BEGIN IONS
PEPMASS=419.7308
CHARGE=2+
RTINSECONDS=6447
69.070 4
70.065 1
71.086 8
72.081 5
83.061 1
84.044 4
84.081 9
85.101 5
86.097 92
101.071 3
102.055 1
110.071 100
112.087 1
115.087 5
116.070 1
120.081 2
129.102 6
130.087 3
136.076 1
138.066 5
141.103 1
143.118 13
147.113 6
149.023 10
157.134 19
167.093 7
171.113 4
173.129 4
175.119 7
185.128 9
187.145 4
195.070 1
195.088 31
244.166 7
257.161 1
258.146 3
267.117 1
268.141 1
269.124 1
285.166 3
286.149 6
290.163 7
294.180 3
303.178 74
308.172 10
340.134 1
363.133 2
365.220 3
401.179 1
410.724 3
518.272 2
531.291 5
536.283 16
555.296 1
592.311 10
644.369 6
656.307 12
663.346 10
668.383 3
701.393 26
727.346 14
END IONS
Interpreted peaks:
175.119: y1
303.178: y2
531.291: y4
644.369: y5
701.393: y6
195.088: b2
308.172: b3
536.283: b5
285.166: y2-H2O
286.149: y2-NH3
401.179: y3-NH3
290.163: b3-H2O
518.272: b5-H2O
167.093: a2
410.724: precursor-H2O++
143.118: int(GI-CO)
171.113: int(GI)
84.044: imm Q-NH3
86.097: imm L/I
101.071: imm Q
110.071: imm H
112.087: imm R-NH3
Best candidate: HGILDQR
Reliability: confident
Mods: none
Precursor mass error: +1.6 ppm
Matched intensity: 69%
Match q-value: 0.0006
Taxon: Helicobacter pylori
Residues whose order the peaks leave open: L4-D5

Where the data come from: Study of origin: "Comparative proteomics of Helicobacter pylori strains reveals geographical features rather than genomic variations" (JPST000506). Conditions of this sample: organism: Helicobacter pylori. Protein digestion was performed with trypsin.